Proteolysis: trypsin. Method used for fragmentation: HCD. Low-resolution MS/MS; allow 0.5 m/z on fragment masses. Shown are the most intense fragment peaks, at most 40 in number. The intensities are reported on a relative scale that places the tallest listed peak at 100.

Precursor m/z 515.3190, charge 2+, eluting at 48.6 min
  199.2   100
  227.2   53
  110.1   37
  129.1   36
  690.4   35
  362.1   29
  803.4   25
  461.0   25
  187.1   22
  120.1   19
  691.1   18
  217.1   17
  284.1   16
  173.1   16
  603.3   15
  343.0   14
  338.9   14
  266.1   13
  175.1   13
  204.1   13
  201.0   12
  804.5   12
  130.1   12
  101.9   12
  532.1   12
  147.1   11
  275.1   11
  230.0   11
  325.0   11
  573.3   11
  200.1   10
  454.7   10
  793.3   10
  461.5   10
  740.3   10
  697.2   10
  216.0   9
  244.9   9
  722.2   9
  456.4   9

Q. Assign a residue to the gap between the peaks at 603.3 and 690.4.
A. For a gap of 87.1, the match is serine (S), with residue mass 87.0.

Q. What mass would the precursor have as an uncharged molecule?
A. In daltons, 1028.623, from (m/z − 1.00728) × 2.

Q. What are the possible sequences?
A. LLLSAAVSAGK
Conf.: 0.99
Other contenders: none found

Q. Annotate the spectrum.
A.
ion	m/z
a2	199.2
b2	227.2
y1-H2O	129.1
y8	690.4
y4	362.1
y9	803.4
y2-NH3	187.1
y7	603.3
y2	204.1
y9 iso1	804.5
y1	147.1
y3	275.1

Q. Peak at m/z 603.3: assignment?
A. m/z 603.3 is labelled y7, which refers to the last 7 residues (AAVSAGK), charge 1+.